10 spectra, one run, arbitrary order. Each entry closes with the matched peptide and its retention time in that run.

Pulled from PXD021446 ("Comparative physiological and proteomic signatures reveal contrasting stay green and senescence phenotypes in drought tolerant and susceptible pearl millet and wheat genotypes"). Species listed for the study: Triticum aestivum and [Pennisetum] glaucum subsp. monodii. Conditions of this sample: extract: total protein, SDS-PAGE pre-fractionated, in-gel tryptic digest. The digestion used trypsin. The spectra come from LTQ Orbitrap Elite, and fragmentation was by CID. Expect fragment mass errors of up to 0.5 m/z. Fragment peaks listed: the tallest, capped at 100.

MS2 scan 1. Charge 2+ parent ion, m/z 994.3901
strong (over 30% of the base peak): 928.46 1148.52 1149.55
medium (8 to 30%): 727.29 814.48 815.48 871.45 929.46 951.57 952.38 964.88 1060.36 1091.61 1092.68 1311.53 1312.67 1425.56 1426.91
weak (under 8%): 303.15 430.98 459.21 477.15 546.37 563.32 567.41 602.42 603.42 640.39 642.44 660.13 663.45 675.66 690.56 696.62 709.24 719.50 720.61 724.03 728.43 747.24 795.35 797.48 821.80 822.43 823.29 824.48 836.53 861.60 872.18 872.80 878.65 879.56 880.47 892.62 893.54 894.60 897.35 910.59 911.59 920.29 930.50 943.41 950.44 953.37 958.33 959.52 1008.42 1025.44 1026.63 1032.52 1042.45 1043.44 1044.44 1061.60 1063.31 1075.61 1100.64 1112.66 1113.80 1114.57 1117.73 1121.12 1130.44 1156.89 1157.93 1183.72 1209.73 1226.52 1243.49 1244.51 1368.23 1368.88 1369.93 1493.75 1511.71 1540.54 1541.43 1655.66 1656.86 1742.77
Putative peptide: MNSDDGGYGYGGSSYSSGAR
Probability correct: 99%
Ion assignments: 303.15 y3+, 459.21 y5-H2O+, 477.15 y5+, 563.32 b5+, 640.39 y6+, 660.13 b7-NH3+, 727.29 y7+, 728.43 y7+ isotope, 814.48 y8+, 815.48 y8+ isotope, 822.43 b8-H2O+, 871.45 y9+, 897.35 b9+, 928.46 y10+, 929.46 y10+ isotope, 1042.45 b10-H2O+, 1043.44 b10-NH3+, 1044.44 b10-NH3+ isotope, 1060.36 b10+, 1091.61 y11+, 1092.68 y11+ isotope, 1130.44 y12-H2O+, 1148.52 y12+, 1149.55 y12+ isotope, 1243.49 b13-H2O+, 1244.51 b13-NH3+, 1311.53 y13+, 1312.67 y13+ isotope, 1425.56 y15+, 1511.71 b15+, 1540.54 y16+, 1541.43 y16+ isotope, 1655.66 y17+
Eluted at 62.1 min

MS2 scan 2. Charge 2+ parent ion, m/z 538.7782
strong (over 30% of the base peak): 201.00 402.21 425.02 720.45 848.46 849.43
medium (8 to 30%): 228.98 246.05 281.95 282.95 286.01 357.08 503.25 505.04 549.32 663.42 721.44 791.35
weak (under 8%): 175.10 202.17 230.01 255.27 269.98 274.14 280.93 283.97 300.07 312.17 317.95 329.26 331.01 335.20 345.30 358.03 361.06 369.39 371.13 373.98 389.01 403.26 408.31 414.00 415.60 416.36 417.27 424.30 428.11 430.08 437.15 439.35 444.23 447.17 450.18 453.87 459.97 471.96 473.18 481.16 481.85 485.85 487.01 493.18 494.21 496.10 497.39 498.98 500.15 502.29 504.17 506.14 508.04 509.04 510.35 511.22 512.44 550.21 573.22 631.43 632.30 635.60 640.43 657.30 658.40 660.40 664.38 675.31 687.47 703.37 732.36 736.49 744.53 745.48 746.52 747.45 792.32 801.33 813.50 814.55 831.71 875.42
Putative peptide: DIGAGNFGVAR
Probability correct: 99%
Ion assignments: 175.10 y1+, 201.00 a2+, 228.98 b2+, 246.05 y2+, 286.01 b3+, 345.30 y3+, 357.08 b4+, 358.03 b4+ isotope, 402.21 y4+, 403.26 y4+ isotope, 425.02 y9++, 511.22 b6-NH3+, 549.32 y5+, 550.21 y5+ isotope, 657.30 b7-H2O+, 663.42 y6+, 664.38 y6+ isotope, 675.31 b7+, 720.45 y7+, 721.44 y7+ isotope, 732.36 b8+, 791.35 y8+, 792.32 y8+ isotope, 848.46 y9+, 849.43 y9+ isotope
Eluted at 71.7 min

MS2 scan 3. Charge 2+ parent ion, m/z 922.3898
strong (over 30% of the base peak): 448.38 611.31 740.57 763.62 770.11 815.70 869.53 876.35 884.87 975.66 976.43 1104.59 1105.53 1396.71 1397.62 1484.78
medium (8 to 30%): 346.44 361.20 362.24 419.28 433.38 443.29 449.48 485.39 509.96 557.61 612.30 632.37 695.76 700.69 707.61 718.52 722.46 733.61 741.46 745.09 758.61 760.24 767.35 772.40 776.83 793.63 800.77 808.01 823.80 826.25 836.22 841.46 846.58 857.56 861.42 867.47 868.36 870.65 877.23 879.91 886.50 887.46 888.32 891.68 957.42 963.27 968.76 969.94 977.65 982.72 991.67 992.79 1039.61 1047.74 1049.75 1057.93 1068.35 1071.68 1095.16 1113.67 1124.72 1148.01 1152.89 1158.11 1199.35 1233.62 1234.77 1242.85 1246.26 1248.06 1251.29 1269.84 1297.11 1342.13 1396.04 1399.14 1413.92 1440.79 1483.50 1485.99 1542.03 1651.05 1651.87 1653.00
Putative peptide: (ac)-METVEEDVEEYSWR
Probability correct: 99%
Ion assignments: 361.20 y2+, 448.38 y3+, 449.48 y3+ isotope, 485.39 b4-H2O+, 611.31 y4+, 612.30 y4+ isotope, 632.37 b5+, 722.46 y5-H2O+, 740.57 y5+, 836.22 y13++, 869.53 y6+, 870.65 y6+ isotope, 876.35 b7+, 877.23 b7+ isotope, 968.76 y7+, 975.66 b8+, 1104.59 b9+, 1233.62 b10+, 1234.77 b10+ isotope, 1396.71 b11+, 1397.62 b11+ isotope, 1440.79 y11+
Eluted at 110.1 min

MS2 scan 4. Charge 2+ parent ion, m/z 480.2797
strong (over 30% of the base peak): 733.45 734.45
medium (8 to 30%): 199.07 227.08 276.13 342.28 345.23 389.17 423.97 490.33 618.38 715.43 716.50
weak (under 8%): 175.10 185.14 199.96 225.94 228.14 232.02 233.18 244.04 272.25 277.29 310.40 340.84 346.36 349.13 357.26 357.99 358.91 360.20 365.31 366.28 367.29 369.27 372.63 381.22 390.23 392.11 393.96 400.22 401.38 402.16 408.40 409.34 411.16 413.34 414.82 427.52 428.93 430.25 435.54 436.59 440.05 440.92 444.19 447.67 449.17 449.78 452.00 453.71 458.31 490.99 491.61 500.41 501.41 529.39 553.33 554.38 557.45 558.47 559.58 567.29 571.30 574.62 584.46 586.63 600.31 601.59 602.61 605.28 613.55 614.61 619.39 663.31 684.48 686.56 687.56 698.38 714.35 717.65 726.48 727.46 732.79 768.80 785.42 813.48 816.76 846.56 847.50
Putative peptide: LLDQTLTR
Probability correct: 99%
Ion assignments: 175.10 y1+, 199.07 a2+, 227.08 b2+, 276.13 y2+, 342.28 b3+, 389.17 y3+, 390.23 y3+ isotope, 423.97 y7++, 490.33 y4+, 554.38 b5-NH3+, 571.30 b5+, 600.31 y5-H2O+, 618.38 y5+, 619.39 y5+ isotope, 715.43 y6-H2O+, 716.50 y6-NH3+, 717.65 y6-NH3+ isotope, 733.45 y6+, 734.45 y6+ isotope, 846.56 y7+, 847.50 y7+ isotope
Eluted at 63.3 min

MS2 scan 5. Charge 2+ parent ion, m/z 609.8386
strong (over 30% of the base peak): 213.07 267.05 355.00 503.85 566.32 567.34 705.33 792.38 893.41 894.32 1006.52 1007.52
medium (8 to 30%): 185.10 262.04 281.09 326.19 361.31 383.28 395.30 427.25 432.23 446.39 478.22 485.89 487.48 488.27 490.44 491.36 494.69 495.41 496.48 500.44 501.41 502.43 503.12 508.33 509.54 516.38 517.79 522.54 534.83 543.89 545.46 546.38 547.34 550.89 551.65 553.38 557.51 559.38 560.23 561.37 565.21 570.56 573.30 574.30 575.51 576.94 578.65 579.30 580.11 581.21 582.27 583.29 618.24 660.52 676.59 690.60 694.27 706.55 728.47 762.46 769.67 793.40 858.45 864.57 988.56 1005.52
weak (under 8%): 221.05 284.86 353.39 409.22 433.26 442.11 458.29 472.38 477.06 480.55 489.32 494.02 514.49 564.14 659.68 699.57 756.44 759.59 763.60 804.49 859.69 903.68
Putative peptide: VILTSSDAAVSR
Probability correct: 99%
Ion assignments: 185.10 a2+, 213.07 b2+, 262.04 y2+, 326.19 b3+, 353.39 y7++, 361.31 y3+, 409.22 b4-H2O+, 427.25 b4+, 432.23 y4+, 433.26 y4+ isotope, 503.85 y10++, 583.29 b6-H2O+, 618.24 y6+, 705.33 y7+, 792.38 y8+, 793.40 y8+ isotope, 858.45 b9+, 893.41 y9+, 894.32 y9+ isotope, 1006.52 y10+, 1007.52 y10+ isotope
Eluted at 60.6 min

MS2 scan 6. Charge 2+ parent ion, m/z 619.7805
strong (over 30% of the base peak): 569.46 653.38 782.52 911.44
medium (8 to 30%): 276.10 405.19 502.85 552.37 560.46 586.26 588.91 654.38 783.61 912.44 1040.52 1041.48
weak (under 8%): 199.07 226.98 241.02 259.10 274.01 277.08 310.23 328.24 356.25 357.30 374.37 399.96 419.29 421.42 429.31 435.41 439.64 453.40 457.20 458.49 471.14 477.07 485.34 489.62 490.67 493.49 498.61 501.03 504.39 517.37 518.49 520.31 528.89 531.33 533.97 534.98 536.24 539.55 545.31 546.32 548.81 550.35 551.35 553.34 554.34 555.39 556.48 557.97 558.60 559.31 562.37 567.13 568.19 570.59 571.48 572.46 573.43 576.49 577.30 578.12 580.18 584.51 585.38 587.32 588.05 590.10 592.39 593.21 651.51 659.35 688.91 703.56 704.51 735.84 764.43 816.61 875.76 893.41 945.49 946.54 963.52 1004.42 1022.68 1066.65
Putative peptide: TPEEETFETR
Probability correct: 99%
Ion assignments: 199.07 b2+, 276.10 y2+, 310.23 b3-H2O+, 328.24 b3+, 405.19 y3+, 429.31 a4+, 457.20 b4+, 552.37 y4+, 553.34 y4+ isotope, 560.46 y9-H2O++, 569.46 y9++, 586.26 b5+, 653.38 y5+, 654.38 y5+ isotope, 764.43 y6-H2O+, 782.52 y6+, 783.61 y6+ isotope, 893.41 y7-H2O+, 911.44 y7+, 912.44 y7+ isotope, 945.49 b8-H2O+, 946.54 b8-H2O+ isotope, 963.52 b8+, 1040.52 y8+, 1041.48 y8+ isotope
Eluted at 57.6 min

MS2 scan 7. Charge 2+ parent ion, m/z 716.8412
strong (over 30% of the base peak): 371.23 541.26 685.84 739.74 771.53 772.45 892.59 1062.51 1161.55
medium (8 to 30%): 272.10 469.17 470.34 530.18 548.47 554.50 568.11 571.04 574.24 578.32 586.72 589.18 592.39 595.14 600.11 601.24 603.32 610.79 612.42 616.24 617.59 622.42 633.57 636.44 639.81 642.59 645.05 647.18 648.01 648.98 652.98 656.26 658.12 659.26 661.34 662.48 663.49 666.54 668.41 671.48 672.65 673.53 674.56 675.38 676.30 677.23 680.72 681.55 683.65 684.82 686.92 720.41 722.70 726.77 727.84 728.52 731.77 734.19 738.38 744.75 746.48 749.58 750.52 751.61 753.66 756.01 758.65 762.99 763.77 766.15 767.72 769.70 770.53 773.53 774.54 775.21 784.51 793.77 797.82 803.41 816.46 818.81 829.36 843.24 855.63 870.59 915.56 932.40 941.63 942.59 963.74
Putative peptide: (ac)-M(ox)EESGASAAAVVPR
Probability correct: 99%
Ion assignments: 371.23 y3+, 470.34 y4+, 541.26 y5+, 574.24 b5-H2O+, 612.42 y6+, 770.53 y8+, 1062.51 b11+, 1161.55 b12+
Eluted at 70.7 min

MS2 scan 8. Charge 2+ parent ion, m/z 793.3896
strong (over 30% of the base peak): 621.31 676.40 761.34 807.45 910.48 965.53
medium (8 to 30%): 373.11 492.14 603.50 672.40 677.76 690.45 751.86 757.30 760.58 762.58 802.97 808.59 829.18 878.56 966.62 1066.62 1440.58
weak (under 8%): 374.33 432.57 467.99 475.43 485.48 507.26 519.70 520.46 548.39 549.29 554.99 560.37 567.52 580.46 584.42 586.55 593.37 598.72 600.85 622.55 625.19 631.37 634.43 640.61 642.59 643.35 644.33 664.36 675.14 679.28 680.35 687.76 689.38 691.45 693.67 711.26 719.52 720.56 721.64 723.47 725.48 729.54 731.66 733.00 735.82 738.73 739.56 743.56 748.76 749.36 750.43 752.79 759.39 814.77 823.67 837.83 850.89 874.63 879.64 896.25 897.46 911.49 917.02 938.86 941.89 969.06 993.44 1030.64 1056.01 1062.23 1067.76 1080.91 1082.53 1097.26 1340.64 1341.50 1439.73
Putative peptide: (pyro)-QFNFTSAMPFSVVK
Probability correct: 99%
Ion assignments: 373.11 b3+, 492.14 a4+, 593.37 a5+, 621.31 b5+, 676.40 y6+, 680.35 a6+, 690.45 b6-H2O+, 691.45 b6-H2O+ isotope, 761.34 b7-H2O+, 807.45 y7+, 808.59 y7+ isotope, 878.56 y8+, 879.64 y8+ isotope, 910.48 b8+, 911.49 b8+ isotope, 965.53 y9+, 966.62 y9+ isotope, 1066.62 y10+, 1067.76 y10+ isotope, 1340.64 b12+, 1439.73 b13+
Eluted at 112.7 min

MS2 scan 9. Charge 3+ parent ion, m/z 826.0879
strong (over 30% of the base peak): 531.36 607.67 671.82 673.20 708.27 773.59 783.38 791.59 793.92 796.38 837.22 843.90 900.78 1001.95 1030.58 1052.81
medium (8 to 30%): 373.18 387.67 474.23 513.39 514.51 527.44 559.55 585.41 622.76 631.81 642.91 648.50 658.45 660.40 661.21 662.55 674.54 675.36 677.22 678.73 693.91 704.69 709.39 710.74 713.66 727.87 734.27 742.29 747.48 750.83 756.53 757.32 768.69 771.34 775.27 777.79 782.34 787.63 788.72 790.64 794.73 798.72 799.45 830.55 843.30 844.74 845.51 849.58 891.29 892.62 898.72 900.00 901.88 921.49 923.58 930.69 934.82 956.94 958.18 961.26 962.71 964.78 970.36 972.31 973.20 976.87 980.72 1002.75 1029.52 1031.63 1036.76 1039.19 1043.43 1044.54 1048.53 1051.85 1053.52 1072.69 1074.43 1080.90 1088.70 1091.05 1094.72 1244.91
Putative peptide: (pyro)-QDHPVITAGQLAEADGVLFGTPTR
Probability correct: 99%
Ion assignments: 373.18 y3+, 474.23 y4+, 531.36 y5+, 607.67 b12++, 631.81 y12++, 673.20 b6+, 708.27 b14++, 756.53 b7-H2O+ or b15-H2O++, 791.59 y7+, 793.92 b16++, 843.90 b17++, 900.00 b18++, 1001.95 b20++, 1030.58 b10+, 1031.63 b10+ isotope, 1052.81 b21++
Eluted at 100.6 min

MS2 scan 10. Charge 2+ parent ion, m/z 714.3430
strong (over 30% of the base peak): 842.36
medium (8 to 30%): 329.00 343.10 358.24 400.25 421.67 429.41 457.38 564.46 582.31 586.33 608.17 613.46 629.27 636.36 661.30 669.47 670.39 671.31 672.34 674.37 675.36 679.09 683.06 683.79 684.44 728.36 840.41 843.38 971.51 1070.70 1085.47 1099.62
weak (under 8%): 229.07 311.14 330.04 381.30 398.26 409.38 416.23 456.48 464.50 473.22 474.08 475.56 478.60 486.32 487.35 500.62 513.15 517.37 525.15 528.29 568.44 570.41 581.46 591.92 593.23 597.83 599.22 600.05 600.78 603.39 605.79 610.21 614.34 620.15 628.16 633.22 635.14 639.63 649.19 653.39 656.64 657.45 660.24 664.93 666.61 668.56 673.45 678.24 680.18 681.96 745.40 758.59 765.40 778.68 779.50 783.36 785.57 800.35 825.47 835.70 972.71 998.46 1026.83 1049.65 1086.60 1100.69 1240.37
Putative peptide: DIEVEPNNTSPGR
Probability correct: 99%
Ion assignments: 229.07 b2+, 358.24 b3+, 398.26 y4-H2O+, 416.23 y4+, 429.41 a4+, 457.38 b4+, 517.37 y5+, 568.44 b5-H2O+, 586.33 b5+, 613.46 y6-H2O+, 728.36 y7-NH3+, 745.40 y7+, 779.50 b7-H2O+, 825.47 y8-NH3+, 842.36 y8+, 843.38 y8+ isotope, 971.51 y9+, 972.71 y9+ isotope, 1070.70 y10+, 1099.62 b10+, 1100.69 b10+ isotope
Eluted at 61.6 min